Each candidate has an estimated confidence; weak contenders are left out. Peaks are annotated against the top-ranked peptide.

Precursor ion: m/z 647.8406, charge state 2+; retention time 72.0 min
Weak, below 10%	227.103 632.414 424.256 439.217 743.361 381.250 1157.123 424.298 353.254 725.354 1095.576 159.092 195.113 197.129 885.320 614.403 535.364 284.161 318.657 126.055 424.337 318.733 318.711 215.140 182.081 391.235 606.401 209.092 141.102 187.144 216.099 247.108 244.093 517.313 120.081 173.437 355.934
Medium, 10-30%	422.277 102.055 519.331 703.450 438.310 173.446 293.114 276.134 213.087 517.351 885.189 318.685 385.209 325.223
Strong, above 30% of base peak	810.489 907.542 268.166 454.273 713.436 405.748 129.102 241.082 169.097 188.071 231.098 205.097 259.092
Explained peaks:
m/z 205.097: y(1)
m/z 276.134: y(2)
m/z 517.313: y(4)
m/z 713.436: y(6)
m/z 810.489: y(7)
m/z 405.748: y(7) 2+
m/z 907.542: y(8)
m/z 454.273: y(8) 2+
m/z 259.092: b(2)
m/z 241.082: b(2)-H2O
m/z 102.055: a(1)
m/z 231.098: a(2)
m/z 195.113: internal-PP
m/z 197.129: internal-PV
m/z 209.092: internal-EP-H2O
m/z 227.103: internal-EP
m/z 325.223: internal-PVK
m/z 391.235: internal-PPPV
m/z 422.277: internal-PPVK
m/z 438.310: internal-PVKI
m/z 519.331: internal-PPPVK
m/z 535.364: internal-PPVKI
m/z 606.401: internal-PPVKIA
m/z 632.414: internal-PPPVKI
m/z 159.092: imm W
Candidates, best first:
1) EEEPPPVKIAW (confidence 99%)
Calculated mass: 1293.6605 Da
Intensity explained: 58%
Bond coverage: 7 of 10
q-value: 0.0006
Organism: Homo sapiens
Residues whose order the peaks leave open: P6-V7, K8-I9

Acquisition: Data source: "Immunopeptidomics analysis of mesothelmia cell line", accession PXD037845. The sample material stems from Homo sapiens. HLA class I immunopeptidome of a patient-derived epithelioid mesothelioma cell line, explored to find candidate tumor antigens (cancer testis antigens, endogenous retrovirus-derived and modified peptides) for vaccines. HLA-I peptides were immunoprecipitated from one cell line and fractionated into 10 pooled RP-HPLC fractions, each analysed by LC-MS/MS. These peptides were analyzed without prior protease digestion. Analysis was carried out on Orbitrap Fusion.